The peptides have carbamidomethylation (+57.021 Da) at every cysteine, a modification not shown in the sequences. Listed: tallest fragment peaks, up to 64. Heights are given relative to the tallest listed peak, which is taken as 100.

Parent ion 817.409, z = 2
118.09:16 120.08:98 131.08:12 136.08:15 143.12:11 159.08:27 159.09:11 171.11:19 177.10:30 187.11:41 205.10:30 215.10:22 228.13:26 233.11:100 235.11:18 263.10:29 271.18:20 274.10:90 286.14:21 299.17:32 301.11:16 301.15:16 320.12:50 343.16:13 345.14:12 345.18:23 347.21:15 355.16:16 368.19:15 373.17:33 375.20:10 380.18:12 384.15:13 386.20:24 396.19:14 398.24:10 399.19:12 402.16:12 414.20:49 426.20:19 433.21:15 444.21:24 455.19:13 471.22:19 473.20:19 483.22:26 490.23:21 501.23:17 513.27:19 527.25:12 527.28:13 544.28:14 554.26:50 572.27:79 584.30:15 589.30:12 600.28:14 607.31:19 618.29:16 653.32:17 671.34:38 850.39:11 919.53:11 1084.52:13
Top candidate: SADVAGAVIDGAGLGFDV
Assignment confidence: 99%
Could also be: none
Theoretical neutral mass: 1632.7995 Da
Matched intensity: 71%
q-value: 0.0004
Precursor neutral mass: 1632.803 Da
Order not fixed by the main ion series: S1-A2, D10-A12, L14-G15
Annotation: 233.11 y_2, 120.08 imm. F, 274.10 b_3, 572.27 b_7, 554.26 b_7-H2O, 320.12 int. GFD, 671.34 b_8, 373.17 b_4, 299.17 int. VAGA, 177.10 int. GF-CO, 205.10 int. GF, 263.10 int. FD, 159.08 b_2, 483.22 b_6-H2O, 228.13 int. VAG, 444.21 b_5, 345.18 a_4, 215.10 y_2-H2O, 286.14 int. ADV, 171.11 int. VA, 607.31 y_6, 426.20 b_5-H2O, 235.11 int. FD-CO, 501.23 b_6, 653.32 b_8-H2O, 301.11 int. DGAG, 118.09 y_1, 355.16 b_4-H2O, 433.21 int. LGFD, 544.28 a_7, 343.16 int. DVAG, 1084.52 b_13, 380.18 y_3, 589.30 y_6-H2O, 131.08 a_2, 143.12 int. VA-CO, 850.39 y_9, 375.20 int. GLGF

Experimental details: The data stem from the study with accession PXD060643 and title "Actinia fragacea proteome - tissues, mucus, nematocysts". The sample derives from Actinia fragacea. Experimental condition: extract: SDT buffer protein extract, trypsin digest. enzyme=trypsin. MS2 spectra: HCD, acquired on Q Exactive HF.